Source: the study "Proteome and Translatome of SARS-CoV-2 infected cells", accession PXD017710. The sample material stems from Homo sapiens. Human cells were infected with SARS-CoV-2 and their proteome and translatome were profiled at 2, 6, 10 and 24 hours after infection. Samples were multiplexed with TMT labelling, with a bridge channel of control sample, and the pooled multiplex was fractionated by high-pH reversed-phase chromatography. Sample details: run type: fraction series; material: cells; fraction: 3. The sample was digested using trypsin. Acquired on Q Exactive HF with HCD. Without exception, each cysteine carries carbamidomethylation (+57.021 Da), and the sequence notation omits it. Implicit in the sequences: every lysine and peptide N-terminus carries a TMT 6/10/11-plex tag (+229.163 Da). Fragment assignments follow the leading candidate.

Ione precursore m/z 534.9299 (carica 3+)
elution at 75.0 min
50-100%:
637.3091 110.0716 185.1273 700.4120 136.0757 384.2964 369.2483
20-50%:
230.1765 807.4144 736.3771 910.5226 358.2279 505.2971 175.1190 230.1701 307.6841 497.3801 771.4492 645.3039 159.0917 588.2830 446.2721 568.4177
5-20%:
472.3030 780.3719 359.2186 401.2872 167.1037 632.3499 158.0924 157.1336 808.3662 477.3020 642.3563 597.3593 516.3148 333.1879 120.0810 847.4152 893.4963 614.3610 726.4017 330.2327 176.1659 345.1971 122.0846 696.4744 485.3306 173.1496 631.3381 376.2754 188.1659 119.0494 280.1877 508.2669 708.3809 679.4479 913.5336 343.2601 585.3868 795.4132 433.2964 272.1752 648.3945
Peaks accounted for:
- imm. Y, 136.08
- y1-NH3, 158.09
- imm. W, 159.09
- y1, 175.12
- tag ion, 230.17
- y3, 333.19
- b1, 345.20
- y4, 446.27
- b3, 588.28
- y5, 632.35
- b4, 645.30
- a5, 780.37
- y6, 795.41
- b5, 808.37
Sequences that fit:
  DQDGYYWITGR: secure, 99%
Monoisotopic mass: 1601.7677 Da; Backbone bonds with an ion: 8 of 10; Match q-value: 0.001; Neutral mass: 1601.768 Da; Stretches of unproven order: Q2-D3, T9-G10